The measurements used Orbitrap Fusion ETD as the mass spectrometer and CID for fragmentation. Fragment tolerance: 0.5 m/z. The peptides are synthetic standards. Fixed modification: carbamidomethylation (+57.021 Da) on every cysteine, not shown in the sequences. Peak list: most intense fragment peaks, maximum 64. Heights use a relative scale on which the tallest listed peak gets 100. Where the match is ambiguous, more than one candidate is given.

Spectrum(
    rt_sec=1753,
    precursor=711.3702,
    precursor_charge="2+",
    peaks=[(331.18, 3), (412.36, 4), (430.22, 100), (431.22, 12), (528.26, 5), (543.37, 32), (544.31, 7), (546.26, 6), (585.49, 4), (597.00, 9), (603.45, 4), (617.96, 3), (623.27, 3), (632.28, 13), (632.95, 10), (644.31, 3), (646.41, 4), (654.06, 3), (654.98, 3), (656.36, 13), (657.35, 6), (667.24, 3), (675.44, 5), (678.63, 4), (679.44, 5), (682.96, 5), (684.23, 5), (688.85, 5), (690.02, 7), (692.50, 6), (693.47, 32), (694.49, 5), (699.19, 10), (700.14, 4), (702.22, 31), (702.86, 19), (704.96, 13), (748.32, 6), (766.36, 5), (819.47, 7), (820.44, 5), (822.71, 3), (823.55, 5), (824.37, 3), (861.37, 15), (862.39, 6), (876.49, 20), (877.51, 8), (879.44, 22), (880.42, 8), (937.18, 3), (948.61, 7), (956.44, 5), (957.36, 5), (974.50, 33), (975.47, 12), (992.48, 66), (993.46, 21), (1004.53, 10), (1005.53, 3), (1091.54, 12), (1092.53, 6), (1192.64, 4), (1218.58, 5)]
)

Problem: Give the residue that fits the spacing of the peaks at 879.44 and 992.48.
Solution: The peaks are 113.04 apart, matching leucine or isoleucine (L/I) with residue mass 113.08.

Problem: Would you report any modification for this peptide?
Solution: No, there is none to report.

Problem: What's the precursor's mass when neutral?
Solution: With 1.00728 as the proton mass, (m/z − 1.00728) × 2 = 1420.726 Da.

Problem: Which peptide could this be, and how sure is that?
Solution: SAATSQGYILPEGK, probability 99%

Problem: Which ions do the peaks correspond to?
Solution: [(430.22, "y4+"), (543.37, "y5+ +L"), (656.36, "y6+ +I"), (819.47, "y7+ +Y"), (876.49, "y8+ +G"), (1004.53, "y9+ +Q"), (1091.54, "y10+ +S"), (1192.64, "y11+ +T"), (597.00, "y11++"), (632.28, "y12++ +A"), (331.18, "b4+"), (546.26, "b6+ +SQ"), (766.36, "b8+ +GY"), (879.44, "b9+ +I"), (992.48, "b10+ +L"), (1218.58, "b12+ +PE"), (528.26, "b6-H2O+"), (748.32, "b8-H2O+"), (861.37, "b9-H2O+"), (974.50, "b10-H2O+"), (702.22, "prec-H2O++"), (431.22, "y4+ isotope"), (544.31, "y5+ isotope"), (657.35, "y6+ isotope"), (820.44, "y7+ isotope"), (877.51, "y8+ isotope"), (880.42, "b9+ isotope"), (993.46, "b10+ isotope"), (1005.53, "y9+ isotope"), (1092.53, "y10+ isotope")]

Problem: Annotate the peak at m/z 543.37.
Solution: The peak at m/z 543.37 is the ion y5+, which here means the last 5 residues (LPEGK), charge 1+.

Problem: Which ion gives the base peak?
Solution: At m/z 430.22 the ion is y4+, which denotes the last 4 residues (PEGK), charge 1+.

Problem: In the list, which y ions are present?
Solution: y4, y5, y6, y7, y8, y9, y10, y11 and y12.